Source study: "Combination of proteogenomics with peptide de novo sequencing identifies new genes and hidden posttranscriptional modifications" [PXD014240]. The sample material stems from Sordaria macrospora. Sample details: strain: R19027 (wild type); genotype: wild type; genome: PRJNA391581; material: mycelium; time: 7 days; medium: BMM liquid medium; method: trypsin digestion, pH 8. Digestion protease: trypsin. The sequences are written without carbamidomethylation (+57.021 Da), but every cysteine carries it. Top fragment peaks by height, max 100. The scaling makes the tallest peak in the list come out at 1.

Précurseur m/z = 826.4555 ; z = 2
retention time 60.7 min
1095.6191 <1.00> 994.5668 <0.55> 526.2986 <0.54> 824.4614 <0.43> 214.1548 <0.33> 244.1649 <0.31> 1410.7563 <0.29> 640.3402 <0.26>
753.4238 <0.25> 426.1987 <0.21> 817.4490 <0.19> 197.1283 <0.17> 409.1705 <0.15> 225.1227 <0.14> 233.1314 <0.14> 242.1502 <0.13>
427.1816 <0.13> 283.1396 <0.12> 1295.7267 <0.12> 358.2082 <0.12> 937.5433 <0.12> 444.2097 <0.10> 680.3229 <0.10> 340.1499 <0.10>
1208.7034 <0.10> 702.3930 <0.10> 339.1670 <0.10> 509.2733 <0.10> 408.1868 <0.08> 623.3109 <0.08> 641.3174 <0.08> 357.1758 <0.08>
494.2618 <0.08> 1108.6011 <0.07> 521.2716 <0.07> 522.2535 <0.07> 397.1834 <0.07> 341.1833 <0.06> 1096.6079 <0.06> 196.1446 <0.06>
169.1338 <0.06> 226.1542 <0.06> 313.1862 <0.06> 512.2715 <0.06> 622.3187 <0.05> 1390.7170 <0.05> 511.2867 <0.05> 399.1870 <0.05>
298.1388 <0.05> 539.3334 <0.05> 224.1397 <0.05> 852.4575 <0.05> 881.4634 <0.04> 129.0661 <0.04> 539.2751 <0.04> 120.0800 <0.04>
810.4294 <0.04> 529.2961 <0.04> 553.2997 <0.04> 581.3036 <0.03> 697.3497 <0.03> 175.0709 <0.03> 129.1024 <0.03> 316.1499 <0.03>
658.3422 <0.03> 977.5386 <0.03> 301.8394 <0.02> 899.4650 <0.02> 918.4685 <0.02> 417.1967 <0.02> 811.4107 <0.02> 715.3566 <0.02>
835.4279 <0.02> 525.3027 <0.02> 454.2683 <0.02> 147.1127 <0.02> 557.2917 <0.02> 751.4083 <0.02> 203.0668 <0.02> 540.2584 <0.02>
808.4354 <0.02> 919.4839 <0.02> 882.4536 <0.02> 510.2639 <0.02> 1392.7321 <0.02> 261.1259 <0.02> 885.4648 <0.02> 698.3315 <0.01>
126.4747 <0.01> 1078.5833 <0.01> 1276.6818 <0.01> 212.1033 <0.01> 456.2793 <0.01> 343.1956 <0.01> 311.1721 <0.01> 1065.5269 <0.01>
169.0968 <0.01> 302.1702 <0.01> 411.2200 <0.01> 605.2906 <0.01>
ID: QIDSITGLALNPANPK [secure, 99%]
Mods: none
Chemical formula: C72H122N20O24
Backbone bonds with an ion: 13 of 15
Source protein: NmrA-like domain-containing protein (SMACR_07352, A0A8S8ZP32)
Position in protein: 31-46
Organism: Sordaria macrospora
Observed mass: 1650.896 Da
Order taken from the database: Q1-I2, P12-A13
Peak assignments: 147.1127 is y1 | 244.1649 is y2 | 358.2082 is y3 | 526.2986 is y5 | 640.3402 is y6 | 753.4238 is y7 | 824.4614 is y8 | 937.5433 is y9 | 994.5668 is y10 | 1095.6191 is y11 | 1208.7034 is y12 | 1295.7267 is y13 | 1410.7563 is y14 | 242.1502 is b2 | 357.1758 is b3 | 444.2097 is b4 | 557.2917 is b5 | 658.3422 is b6 | 715.3566 is b7 | 129.1024 is y1-H2O | 226.1542 is y2-H2O | 341.1833 is y3-NH3 | 509.2733 is y5-NH3 | 623.3109 is y6-NH3 | 977.5386 is y10-NH3 | 1078.5833 is y11-NH3 | 1392.7321 is y14-H2O | 224.1397 is b2-H2O | 225.1227 is b2-NH3 | 339.1670 is b3-H2O | 340.1499 is b3-NH3 | 426.1987 is b4-H2O | 427.1816 is b4-NH3 | 539.2751 is b5-H2O | 641.3174 is b6-NH3 | 697.3497 is b7-H2O | 698.3315 is b7-NH3 | 810.4294 is b8-H2O | 811.4107 is b8-NH3 | 881.4634 is b9-H2O | 882.4536 is b9-NH3 | 1108.6011 is b11-H2O | 1276.6818 is b13-H2O | 1390.7170 is b14-H2O | 214.1548 is a2 | 529.2961 is a5 | 817.4490 is parent-H2O++ | 169.0968 is int. PA | 175.0709 is int. DS-CO | 203.0668 is int. DS | 212.1033 is int. NP | 283.1396 is int. NPA | 298.1388 is int. IDS-H2O | 302.1702 is int. SIT | 316.1499 is int. IDS | 343.1956 is int. TGLA | 397.1834 is int. NPAN | 417.1967 is int. DSIT